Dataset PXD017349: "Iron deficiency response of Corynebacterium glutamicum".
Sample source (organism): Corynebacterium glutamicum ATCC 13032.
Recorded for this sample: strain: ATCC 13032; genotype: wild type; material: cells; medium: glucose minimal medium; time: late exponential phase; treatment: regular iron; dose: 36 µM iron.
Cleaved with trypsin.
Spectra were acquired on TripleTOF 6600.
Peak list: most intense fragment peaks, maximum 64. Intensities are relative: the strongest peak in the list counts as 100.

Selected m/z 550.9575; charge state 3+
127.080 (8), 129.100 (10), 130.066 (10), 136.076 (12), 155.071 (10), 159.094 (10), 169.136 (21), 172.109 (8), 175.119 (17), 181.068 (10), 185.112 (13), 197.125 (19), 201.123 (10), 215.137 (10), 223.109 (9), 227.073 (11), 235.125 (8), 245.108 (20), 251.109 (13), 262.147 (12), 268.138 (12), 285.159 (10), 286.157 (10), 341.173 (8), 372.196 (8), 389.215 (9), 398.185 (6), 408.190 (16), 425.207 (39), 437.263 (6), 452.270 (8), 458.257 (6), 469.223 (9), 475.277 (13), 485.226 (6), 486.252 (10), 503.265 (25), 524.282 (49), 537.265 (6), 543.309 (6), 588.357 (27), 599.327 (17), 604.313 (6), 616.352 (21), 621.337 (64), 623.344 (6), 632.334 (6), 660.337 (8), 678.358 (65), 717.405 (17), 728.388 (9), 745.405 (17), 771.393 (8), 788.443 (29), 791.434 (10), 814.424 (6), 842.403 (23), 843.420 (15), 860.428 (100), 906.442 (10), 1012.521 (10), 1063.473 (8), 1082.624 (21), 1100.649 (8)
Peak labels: 175.12 = y1+, 262.15 = y2+, 425.21 = y3+, 524.28 = y4+, 621.34 = y5+, 678.36 = y6+, 791.43 = y7+, 503.27 = b4+, 616.35 = b5+, 745.41 = b6+, 860.43 = b7+, 408.19 = y3-NH3+, 604.31 = y5-NH3+, 660.34 = y6-H2O+, 268.14 = b2-NH3+, 486.25 = b4-NH3+, 599.33 = b5-NH3+, 842.40 = b7-H2O+, 1012.52 = b9-H2O+, 475.28 = a4+, 588.36 = a5+, 717.41 = a6+, 136.08 = Imm-Y
Assignment: QRFALEDLGPVYSR
Conf.: very strong, 99%
Other candidates: none in contention
Formula: C74H115N21O22
Precursor mass error: -1.1 ppm
Share of listed intensity explained: 58%
Bonds covered: 10 of 13
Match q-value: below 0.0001
Protein: O-acetyl-L-homoserine sulfhydrylase (metY, Q79VI4)
Protein positions: 52-65
Observed mass: 1649.851 Da
Stretches of unproven order: Q1-A4